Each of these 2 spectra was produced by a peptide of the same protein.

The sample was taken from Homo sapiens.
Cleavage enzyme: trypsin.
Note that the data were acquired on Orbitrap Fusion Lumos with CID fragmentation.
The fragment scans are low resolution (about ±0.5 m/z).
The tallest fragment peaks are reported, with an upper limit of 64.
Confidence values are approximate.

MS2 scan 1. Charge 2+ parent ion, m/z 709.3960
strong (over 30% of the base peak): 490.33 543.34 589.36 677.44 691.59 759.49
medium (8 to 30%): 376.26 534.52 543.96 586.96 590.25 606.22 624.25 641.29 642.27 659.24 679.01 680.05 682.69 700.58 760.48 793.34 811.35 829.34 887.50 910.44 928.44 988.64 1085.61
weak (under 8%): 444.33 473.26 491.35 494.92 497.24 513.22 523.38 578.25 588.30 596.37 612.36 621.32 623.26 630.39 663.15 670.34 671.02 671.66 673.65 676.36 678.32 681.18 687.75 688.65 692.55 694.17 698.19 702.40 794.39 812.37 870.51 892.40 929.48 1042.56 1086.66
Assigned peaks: y1 +K(+229.16) = 376.26 | y2 +N = 490.33 | y3 +V = 589.36 | y4 +I = 702.40 | y5 +G = 759.49 | y6 +Q = 887.50 | y6++ = 444.33 | y7 +T = 988.64 | y7++ = 494.92 | y8 +P = 1085.61 | y8++ = 543.34 | y9++ +S = 586.96 | y10++ +S = 630.39 | b7 = 659.24 | b9 +GI = 829.34 | b10 +V = 928.44 | b11 +N = 1042.56 | y2-NH3 = 473.26 | y6-NH3 = 870.51 | b6-H2O = 513.22 | b7-H2O = 641.29 | b8-H2O = 698.19 | b9-H2O = 811.35 | b10-H2O = 910.44 | precursor-H2O++ = 700.58 | y2 isotope = 491.35 | y3 isotope = 590.25 | y5 isotope = 760.48 | b10 isotope = 929.48 | y8 isotope = 1086.66
Rank 1: TGSSPTQGIVNK(+229.16)
Conf.: 99%

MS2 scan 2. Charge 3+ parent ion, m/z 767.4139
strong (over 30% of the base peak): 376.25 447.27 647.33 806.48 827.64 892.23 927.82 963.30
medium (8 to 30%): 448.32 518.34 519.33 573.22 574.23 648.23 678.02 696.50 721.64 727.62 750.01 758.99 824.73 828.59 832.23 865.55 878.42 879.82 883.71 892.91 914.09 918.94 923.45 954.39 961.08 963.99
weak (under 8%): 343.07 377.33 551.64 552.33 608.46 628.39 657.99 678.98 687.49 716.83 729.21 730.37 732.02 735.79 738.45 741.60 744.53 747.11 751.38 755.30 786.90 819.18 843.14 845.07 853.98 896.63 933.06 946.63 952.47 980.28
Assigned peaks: y1 +K(+229.16) = 376.25 | y2 +A = 447.27 | y3 +A = 518.34 | y4 +E = 647.33 | y7 +GEL = 946.63 | y9++ +LR = 608.46 | y10++ +V = 657.99 | y14++ = 879.82 | y15++ +S = 923.45 | b3 +VDQ = 343.07 | b7 = 729.21 | b12++ = 678.02 | b15++ +GEL = 827.64 | b16++ +E = 892.23 | b17++ +A = 927.82 | b18++ +A = 963.30 | y15-H2O++ = 914.09 | y1 isotope = 377.33 | y2 isotope = 448.32 | y3 isotope = 519.33 | y4 isotope = 648.23
Rank 1: VDQLSGEQEVLRGELEAAK(+229.16)
Conf.: 99%

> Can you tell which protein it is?
C-Jun-amino-terminal kinase-interacting protein 3 (MAPK8IP3, Q9UPT6).

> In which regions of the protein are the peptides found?
TGSSPTQGIVNK (362-373), VDQLSGEQEVLRGELEAAK (448-466).

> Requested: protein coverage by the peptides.
The protein has 1336 residues and they cover 31 of them (2%).